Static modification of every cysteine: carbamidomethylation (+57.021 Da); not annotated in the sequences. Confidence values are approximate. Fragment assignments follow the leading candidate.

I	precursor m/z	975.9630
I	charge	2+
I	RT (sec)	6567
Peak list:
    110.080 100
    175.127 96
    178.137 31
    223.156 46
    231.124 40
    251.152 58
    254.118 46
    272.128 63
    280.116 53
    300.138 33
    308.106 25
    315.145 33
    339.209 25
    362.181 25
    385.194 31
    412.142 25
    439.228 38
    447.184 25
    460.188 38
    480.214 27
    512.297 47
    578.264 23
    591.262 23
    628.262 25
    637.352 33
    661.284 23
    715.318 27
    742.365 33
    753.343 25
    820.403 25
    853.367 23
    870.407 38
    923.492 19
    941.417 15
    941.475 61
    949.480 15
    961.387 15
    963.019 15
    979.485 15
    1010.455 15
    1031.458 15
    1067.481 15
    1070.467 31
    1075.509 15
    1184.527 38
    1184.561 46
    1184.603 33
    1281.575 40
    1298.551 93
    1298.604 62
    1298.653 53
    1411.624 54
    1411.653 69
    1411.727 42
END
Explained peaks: 742.365: y5 | 870.407: y6 | 941.475: y7 | 1070.467: y8 | 1184.561: y9 | 1298.604: y10 | 1411.653: y11 | 1010.455: b9 | 578.264: y4-NH3 | 853.367: y6-NH3 | 1281.575: y10-NH3 | 272.128: b3-H2O | 385.194: b4-H2O | 439.228: int. TSLH
Likeliest peptide: TTSLHLNNEAQFLCFR (prob. 0.90)
Monoisotopic mass: 1949.9418 Da
Taxon: Helicobacter pylori
Neutral mass: 1949.911 Da

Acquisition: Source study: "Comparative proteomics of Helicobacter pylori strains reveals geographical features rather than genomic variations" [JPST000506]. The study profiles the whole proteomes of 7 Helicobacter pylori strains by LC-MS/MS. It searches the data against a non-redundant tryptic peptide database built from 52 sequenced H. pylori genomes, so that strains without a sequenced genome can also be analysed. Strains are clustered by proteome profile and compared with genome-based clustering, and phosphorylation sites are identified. Recorded for this sample: organism: Helicobacter pylori. Digested with trypsin.